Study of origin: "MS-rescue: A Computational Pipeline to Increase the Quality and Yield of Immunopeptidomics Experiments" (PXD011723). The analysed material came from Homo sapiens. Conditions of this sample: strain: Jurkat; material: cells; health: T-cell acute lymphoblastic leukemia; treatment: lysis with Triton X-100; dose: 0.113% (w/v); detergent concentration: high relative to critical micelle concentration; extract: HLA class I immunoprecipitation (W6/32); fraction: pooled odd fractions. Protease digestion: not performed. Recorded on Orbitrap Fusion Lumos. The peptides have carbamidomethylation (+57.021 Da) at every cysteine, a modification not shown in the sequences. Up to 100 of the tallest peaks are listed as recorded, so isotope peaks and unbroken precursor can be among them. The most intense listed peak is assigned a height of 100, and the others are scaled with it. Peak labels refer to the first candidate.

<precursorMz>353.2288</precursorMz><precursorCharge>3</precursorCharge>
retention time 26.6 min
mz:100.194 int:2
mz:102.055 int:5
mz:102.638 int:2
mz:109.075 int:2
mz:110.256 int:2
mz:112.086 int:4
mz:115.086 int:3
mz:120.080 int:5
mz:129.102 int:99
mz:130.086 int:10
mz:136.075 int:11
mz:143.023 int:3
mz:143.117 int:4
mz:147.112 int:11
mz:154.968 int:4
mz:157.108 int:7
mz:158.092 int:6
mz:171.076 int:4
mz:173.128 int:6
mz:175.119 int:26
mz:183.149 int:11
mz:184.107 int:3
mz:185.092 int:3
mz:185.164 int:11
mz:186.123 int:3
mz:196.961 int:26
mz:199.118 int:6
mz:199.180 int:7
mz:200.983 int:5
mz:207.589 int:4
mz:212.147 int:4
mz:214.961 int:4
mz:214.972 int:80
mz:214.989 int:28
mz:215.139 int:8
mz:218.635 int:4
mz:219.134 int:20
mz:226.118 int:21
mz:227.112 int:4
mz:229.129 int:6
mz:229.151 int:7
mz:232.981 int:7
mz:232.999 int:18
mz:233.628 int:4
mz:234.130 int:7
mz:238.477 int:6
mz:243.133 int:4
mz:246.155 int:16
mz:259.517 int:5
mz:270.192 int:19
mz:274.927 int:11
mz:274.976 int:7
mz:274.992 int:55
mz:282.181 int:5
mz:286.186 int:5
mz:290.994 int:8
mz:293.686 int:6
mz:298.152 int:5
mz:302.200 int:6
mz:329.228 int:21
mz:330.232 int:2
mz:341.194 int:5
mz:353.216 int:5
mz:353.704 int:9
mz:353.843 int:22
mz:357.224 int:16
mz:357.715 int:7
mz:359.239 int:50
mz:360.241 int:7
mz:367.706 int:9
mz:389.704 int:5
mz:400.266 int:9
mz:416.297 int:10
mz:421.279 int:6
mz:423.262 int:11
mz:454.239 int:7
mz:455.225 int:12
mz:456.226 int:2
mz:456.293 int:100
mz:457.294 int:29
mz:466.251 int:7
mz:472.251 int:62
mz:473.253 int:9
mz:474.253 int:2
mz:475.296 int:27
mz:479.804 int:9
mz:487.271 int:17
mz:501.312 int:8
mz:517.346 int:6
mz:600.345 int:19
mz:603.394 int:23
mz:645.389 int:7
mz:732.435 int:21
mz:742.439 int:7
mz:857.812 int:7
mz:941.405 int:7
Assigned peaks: 102.055: immonium E; 112.086: immonium R-NH3; 129.102: y1-H2O+; 130.086: y1-NH3+; 147.112: y1+; 185.164: a2+; 286.186: y2-NH3+; 293.686: y5-NH3++; 302.200: y5++; 357.715: y6-H2O++; 423.262: y7++; 475.296: y4+; 479.804: y8++; 603.394: y5+; 732.435: y6+
Sequence: VLLEKATRK
Posterior probability: 99%
Chemical formula: C47H88N14O13
Calculated monoisotopic mass: 1056.6655 Da
Share of listed intensity explained: 20%
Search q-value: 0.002
Protein: Calcyclin-binding protein (CACYBP, Q9HB71)
Protein positions: 15-23
Organism: Homo sapiens